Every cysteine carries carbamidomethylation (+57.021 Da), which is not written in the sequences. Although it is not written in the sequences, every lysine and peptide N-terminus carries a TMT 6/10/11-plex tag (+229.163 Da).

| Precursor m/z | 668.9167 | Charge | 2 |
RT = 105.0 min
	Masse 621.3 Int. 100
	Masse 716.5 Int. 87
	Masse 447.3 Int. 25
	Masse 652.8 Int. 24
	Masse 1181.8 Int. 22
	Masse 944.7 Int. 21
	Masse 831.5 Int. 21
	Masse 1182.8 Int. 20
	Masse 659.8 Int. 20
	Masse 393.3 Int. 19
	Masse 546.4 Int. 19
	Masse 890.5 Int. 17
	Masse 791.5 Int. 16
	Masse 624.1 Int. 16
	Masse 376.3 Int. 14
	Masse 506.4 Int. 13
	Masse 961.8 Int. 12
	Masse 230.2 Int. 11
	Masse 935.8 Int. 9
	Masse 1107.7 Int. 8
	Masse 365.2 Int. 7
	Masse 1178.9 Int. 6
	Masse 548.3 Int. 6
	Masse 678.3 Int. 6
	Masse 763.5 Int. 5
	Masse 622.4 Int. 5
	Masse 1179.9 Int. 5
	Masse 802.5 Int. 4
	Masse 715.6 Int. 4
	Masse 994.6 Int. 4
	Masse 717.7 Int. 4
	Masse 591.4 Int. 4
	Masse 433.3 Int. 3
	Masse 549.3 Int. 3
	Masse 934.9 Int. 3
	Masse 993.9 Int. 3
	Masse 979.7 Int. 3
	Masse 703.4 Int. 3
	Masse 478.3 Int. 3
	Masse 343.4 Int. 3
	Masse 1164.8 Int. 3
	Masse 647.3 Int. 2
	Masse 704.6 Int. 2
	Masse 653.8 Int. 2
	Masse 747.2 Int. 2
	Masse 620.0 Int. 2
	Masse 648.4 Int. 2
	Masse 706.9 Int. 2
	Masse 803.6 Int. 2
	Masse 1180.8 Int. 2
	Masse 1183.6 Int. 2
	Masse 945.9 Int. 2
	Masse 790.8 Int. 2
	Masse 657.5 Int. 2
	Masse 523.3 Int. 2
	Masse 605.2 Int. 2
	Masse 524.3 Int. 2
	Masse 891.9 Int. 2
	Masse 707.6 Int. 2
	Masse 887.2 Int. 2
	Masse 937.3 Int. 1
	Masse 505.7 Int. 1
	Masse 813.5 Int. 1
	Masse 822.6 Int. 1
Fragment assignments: y1 at 376.3; y2 at 447.3; y3 at 546.4; y5 at 716.5; y6 at 831.5; y7 at 944.7; b1 at 393.3; b2 at 506.4; b3 at 621.3; b4 at 678.3; b5 at 791.5; b6 at 890.5; b7 at 961.8; a1 at 365.2; a2 at 478.3; a5 at 763.5; precursor-H2O^2+ at 659.8; b3 isotope at 622.4
What it could be:
1) YLN(+0.98)GLVAK [confident]
Modified residues: deamidation on N3
Elemental formula: C57[13C]8H107N11[15N]2O16
Theoretical neutral mass: 1335.8168 Da
Mass error: +1.5 ppm
Bonds covered: 7 of 7
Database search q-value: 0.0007
Stretches of unproven order: none

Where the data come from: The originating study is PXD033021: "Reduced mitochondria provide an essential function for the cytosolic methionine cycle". Sample organism: Paratrimastix pyriformis. Sample details: material: cells; tmt channels: differential centrifugation subcellular fractions (LOPIT). Enzyme: trypsin. Fragment spectra were generated by CID and measured on Orbitrap Fusion. Expect fragment mass errors of up to 0.5 m/z.